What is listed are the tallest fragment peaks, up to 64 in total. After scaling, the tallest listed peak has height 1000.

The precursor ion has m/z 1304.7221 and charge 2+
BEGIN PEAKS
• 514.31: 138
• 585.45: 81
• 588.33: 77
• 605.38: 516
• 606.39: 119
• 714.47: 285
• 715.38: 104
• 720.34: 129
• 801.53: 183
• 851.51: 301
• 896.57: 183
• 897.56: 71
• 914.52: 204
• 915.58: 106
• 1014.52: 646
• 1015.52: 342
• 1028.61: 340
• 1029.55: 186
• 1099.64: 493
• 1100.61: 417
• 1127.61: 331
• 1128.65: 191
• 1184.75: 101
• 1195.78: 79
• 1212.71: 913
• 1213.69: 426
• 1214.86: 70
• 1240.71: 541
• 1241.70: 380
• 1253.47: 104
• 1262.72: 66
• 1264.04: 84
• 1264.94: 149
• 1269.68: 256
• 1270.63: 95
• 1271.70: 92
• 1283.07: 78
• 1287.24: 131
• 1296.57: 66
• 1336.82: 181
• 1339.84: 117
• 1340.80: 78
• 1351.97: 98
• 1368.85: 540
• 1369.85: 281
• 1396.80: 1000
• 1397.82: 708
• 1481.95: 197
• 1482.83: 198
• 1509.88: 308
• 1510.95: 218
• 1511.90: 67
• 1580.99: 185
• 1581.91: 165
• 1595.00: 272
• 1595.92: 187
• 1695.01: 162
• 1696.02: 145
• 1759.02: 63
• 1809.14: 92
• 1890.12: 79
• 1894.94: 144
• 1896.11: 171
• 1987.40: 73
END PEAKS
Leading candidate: [+229.1629]-VANAESLNAIGVLIYMDQTK[+229.1629]
Conf.: 0.99
Modifications: a TMT 6/10/11-plex tag on the N-terminus and a TMT 6/10/11-plex tag on K20; Formula: C110[13C]8H196N26[15N]2O35S; Theoretical neutral mass: 2607.4348 Da; Precursor mass error: -2.0 ppm; Share of listed intensity explained: 89%; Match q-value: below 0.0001; Source protein: Transferrin receptor protein 1 (TFRC, P02786); Residues the ladder does not order: V1-N3, Q18-K20
Ions assigned: 1396.80 y10, 1212.71 b10, 1397.82 y10 13C, 1014.52 y6, 1240.71 y8, 1368.85 b12, 605.38 y3, 1099.64 b9, 1213.69 b10 13C, 1100.61 b9 13C, 1241.70 y8 13C, 1015.52 y6 13C, 1028.61 b8, 1127.61 y7, 1509.88 y11, 851.51 y5, 714.47 b5, 1369.85 b12 13C, 1595.00 b14, 1269.68 b11, 1510.95 y11 13C, 914.52 b7, 1482.83 b13 13C, 1481.95 b13, 1128.65 y7 13C, 1595.92 b14 13C, 1029.55 b8 13C, 1580.99 y12, 801.53 b6, 896.57 b7-H2O, 1896.11 y15 13C, 1581.91 y12 13C, 1695.01 y13, 1696.02 y13 13C, 1894.94 y15, 514.31 b3, 720.34 y4, 606.39 y3 13C, 1339.84 y9, 915.58 b7 13C, 715.38 b5 13C, 1184.75 a10, 1270.63 b11 13C, 585.45 b4, 1195.78 b10-NH3, 588.33 y3-NH3, 1296.57 parent-NH3++

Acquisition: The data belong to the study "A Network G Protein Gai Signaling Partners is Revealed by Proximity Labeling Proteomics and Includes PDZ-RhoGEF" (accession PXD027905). Biological source: Homo sapiens. Reduction with DTT, chloroacetamide alkylation, trypsin digestion, C18 desalting, TMT10plex labeling, pooled, high-pH reversed-phase fractionation into 8 fractions; nano-LC C18 50 cm, Orbitrap Fusion, multinotch SPS-MS3 quantitation. Proteins were proteolysed with trypsin. Acquisition details: instrument Orbitrap Fusion, fragmentation CID. MS2 resolution: low (0.5 m/z tolerance).